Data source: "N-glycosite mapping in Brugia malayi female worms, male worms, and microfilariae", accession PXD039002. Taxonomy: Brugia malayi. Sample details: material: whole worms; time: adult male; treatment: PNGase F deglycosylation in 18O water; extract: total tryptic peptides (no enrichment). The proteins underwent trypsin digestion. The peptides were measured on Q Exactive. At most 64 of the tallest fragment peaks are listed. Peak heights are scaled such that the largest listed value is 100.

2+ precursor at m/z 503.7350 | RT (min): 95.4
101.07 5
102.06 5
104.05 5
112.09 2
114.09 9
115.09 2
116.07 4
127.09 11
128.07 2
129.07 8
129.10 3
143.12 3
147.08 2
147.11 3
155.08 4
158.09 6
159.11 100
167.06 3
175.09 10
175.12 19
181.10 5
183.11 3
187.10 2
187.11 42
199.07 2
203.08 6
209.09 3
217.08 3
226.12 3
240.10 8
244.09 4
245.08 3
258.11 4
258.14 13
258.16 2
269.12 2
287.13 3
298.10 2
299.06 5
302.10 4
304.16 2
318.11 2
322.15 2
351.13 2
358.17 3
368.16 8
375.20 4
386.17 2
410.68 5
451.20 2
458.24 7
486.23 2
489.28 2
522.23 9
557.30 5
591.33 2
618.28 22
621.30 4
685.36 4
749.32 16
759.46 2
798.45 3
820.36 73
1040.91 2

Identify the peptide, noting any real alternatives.
* EQQVAEM(+15.99)R [99%]

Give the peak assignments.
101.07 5 Imm-Q
102.06 5 a1
104.05 5 Imm-M
112.09 2 Imm-R-NH3
114.09 9 ?
115.09 2 ?
116.07 4 ?
127.09 11 ?
128.07 2 ?
129.07 8 ?
129.10 3 ?
143.12 3 ?
147.08 2 ?
147.11 3 ?
155.08 4 ?
158.09 6 y1-NH3
159.11 100 ?
167.06 3 ?
175.09 10 ?
175.12 19 y1
181.10 5 ?
183.11 3 ?
187.10 2 ?
187.11 42 ?
199.07 2 ?
203.08 6 ?
209.09 3 ?
217.08 3 ?
226.12 3 ?
240.10 8 b2-H2O
244.09 4 ?
245.08 3 ?
258.11 4 b2
258.14 13 ?
258.16 2 y2-CH4SO
269.12 2 ?
287.13 3 ?
298.10 2 ?
299.06 5 ?
302.10 4 ?
304.16 2 ?
318.11 2 ?
322.15 2 y2
351.13 2 ?
358.17 3 a3
368.16 8 b3-H2O
375.20 4 ?
386.17 2 b3
410.68 5 ?
451.20 2 y3
458.24 7 y4-CH4SO
486.23 2 ?
489.28 2 ?
522.23 9 y4
557.30 5 y5-CH4SO
591.33 2 ?
618.28 22 ?
621.30 4 y5
685.36 4 y6-CH4SO
749.32 16 ?
759.46 2 ?
798.45 3 ?
820.36 73 ?
1040.91 2 ?

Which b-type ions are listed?
b2 and b3.

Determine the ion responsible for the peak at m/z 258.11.
m/z 258.11 = b2; the first 2 residues (EQ), charge 1+.

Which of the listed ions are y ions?
y1, y2, y3, y4 and y5.

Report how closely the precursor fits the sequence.
The mass error is +0.5 ppm, as the calculated m/z is 503.7347.